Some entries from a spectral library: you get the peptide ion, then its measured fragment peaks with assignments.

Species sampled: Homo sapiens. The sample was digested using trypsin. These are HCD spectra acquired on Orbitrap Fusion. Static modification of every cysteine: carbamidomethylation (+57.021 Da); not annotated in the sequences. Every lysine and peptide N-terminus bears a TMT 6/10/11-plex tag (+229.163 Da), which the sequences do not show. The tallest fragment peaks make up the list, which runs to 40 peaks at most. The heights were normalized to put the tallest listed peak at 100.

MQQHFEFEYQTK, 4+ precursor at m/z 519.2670
• 120.080 (44) (immonium F)
• 133.043 (13)
• 136.075 (82) (immonium Y)
• 141.102 (15)
• 167.080 (10)
• 169.097 (10)
• 175.118 (15)
• 199.107 (11)
• 226.270 (10)
• 227.101 (27)
• 230.170 (59) (cleaved tag)
• 248.180 (31)
• 296.123 (10)
• 297.666 (12)
• 362.186 (22)
• 363.698 (20)
• 367.229 (24)
• 376.275 (100) (y1)
• 377.696 (33) (b4 2+)
• 429.551 (20)
• 445.258 (24)
• 451.231 (16) (b5 2+)
• 453.239 (12)
• 462.573 (12)
• 477.322 (31) (y2)
• 489.359 (24)
• 504.334 (10)
• 515.750 (45) (b6 2+)
• 516.286 (18)
• 588.352 (14) (y3-NH3)
• 617.326 (28) (b3)
• 618.399 (14)
• 628.339 (20)
• 643.822 (27)
• 676.329 (12)
• 693.357 (20)
• 723.370 (10)
• 754.383 (11) (b4)
• 791.409 (25)
• 805.370 (18)
How sure: secure

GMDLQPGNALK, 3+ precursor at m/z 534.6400
• 120.080 (7)
• 136.076 (12)
• 155.081 (25) (int(PG))
• 158.092 (9)
• 175.118 (12)
• 200.138 (18)
• 226.263 (11)
• 230.169 (64) (cleaved tag)
• 241.129 (8)
• 248.180 (10)
• 269.123 (32) (int(PGN))
• 287.191 (6) (b1)
• 312.165 (6)
• 340.160 (18) (int(PGNA))
• 376.274 (100) (y1)
• 408.222 (8)
• 414.760 (7) (y6 2+)
• 418.230 (13) (b2)
• 461.273 (6)
• 475.347 (9)
• 489.358 (57) (y2)
• 532.254 (8)
• 560.396 (28) (y3)
• 585.354 (22)
• 617.280 (8)
• 618.347 (7) (a4)
• 645.351 (7)
• 646.341 (59) (b4)
• 663.369 (26)
• 674.437 (18) (y4)
• 698.435 (6)
• 714.441 (11)
• 731.461 (29) (y5)
• 746.407 (20) (a5)
• 774.398 (47) (b5)
• 789.332 (8)
• 828.509 (27) (y6)
• 840.483 (7)
• 909.555 (7)
• 910.558 (11)
How sure: secure

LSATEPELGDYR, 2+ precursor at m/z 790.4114
• 136.075 (12) (immonium Y)
• 158.092 (5) (y1-NH3)
• 173.149 (4)
• 175.118 (21) (y1)
• 199.107 (4) (int(EP-CO))
• 206.092 (4)
• 226.118 (3)
• 227.102 (8) (int(EP))
• 230.170 (53) (cleaved tag)
• 248.180 (4)
• 315.258 (14) (a1)
• 321.155 (9) (y2-NH3)
• 338.181 (100) (y2)
• 343.253 (15) (b1)
• 430.286 (12) (b2)
• 473.329 (5) (a3)
• 501.323 (10) (b3)
• 512.234 (4) (int(PELGD))
• 602.369 (12) (b4)
• 623.313 (10) (y5)
• 703.417 (8) (a5)
• 713.406 (4) (b5-H2O)
• 731.412 (28) (b5)
• 767.437 (3)
• 775.949 (4)
• 832.379 (3) (y7-NH3)
• 849.408 (22) (y7)
• 929.505 (3) (a7)
• 957.506 (10) (b7)
• 1079.492 (4) (y9)
• 1150.530 (4) (y10)
• 1237.563 (13) (y11)
• 1242.635 (12) (b10)
• 1350.648 (5)
• 1405.688 (3) (b11)
• 1407.678 (4)
• 1421.693 (7)
• 1422.691 (10)
• 1424.699 (15)
• 1425.696 (18)
How sure: secure

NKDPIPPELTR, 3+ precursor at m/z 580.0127
• 136.075 (9)
• 175.118 (15) (y1)
• 226.276 (13)
• 230.170 (35) (cleaved tag)
• 248.180 (10)
• 324.155 (7) (int(PPE))
• 337.239 (4)
• 344.211 (5) (b1)
• 345.192 (4)
• 356.704 (6) (y6 2+)
• 372.760 (11)
• 376.275 (19)
• 389.251 (6) (y3)
• 408.252 (6)
• 408.751 (100) (b3 2+)
• 413.288 (5)
• 448.275 (5) (b4-H2O 2+)
• 457.279 (15) (b4 2+)
• 499.822 (24)
• 505.315 (6)
• 508.262 (4)
• 513.819 (17) (b5 2+)
• 547.816 (5)
• 615.344 (11) (y5)
• 634.360 (5)
• 652.373 (8)
• 658.373 (4)
• 659.372 (10)
• 662.383 (6)
• 675.386 (6) (b8 2+)
• 695.370 (11) (y6-NH3)
• 712.397 (35) (y6)
• 790.448 (4)
• 790.954 (9)
• 815.448 (4)
• 816.477 (7)
• 922.533 (43) (y8)
• 998.630 (6)
• 1002.505 (12)
• 1005.521 (9)
How sure: secure